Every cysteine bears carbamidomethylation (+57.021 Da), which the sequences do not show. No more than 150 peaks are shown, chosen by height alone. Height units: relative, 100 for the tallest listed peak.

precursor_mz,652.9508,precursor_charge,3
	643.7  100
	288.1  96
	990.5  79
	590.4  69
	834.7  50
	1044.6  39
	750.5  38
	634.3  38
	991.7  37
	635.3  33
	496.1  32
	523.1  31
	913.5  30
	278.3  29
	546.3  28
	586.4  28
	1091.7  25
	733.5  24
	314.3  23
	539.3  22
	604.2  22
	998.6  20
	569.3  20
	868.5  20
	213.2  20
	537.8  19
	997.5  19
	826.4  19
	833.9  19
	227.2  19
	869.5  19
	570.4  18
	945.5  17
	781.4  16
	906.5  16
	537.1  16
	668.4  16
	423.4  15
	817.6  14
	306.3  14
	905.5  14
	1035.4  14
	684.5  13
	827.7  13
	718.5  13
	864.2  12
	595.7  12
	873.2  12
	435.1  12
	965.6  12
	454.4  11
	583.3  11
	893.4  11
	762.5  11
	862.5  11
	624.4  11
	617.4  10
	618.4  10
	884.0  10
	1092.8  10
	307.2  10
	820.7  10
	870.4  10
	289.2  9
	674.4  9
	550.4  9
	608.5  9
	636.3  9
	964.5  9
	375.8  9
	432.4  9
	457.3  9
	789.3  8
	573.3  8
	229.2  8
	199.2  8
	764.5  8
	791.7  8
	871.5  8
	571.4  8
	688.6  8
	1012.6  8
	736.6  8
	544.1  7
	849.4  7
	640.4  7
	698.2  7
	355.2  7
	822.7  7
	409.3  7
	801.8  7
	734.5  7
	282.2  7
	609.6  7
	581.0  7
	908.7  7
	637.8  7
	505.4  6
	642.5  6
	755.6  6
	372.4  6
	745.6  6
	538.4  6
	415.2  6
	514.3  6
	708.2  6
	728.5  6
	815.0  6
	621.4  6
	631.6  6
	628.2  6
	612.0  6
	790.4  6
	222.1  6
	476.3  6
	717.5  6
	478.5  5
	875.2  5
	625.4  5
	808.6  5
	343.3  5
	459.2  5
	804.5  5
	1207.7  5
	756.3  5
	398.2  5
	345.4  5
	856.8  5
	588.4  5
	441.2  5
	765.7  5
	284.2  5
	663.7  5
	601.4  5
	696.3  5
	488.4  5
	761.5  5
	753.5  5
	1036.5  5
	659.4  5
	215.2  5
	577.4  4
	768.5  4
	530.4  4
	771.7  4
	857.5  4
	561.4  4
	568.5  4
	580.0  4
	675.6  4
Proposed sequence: (carb)-FVFHNEQVYCPDCAK
Certainty: 80%
Neutral mass: 1955.831 Da
Assigned peaks: y5 = 590.4, y6 = 750.5, y7 = 913.5, y7^2 = 457.3, y8 = 1012.6, y13^2 = 834.7, y14^2 = 884.0, b4^2 = 288.1, b5 = 688.6, b6 = 817.6, b7 = 945.5, b8 = 1044.6, b8^2 = 523.1, b9 = 1207.7, b10^2 = 684.5

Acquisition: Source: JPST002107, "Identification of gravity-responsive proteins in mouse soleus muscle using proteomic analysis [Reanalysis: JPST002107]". Sampled organism(s): Mus musculus. Protein digestion was performed with trypsin. The measurements were made on LTQ Orbitrap Elite. Fragment m/z values are accurate only to about 0.5.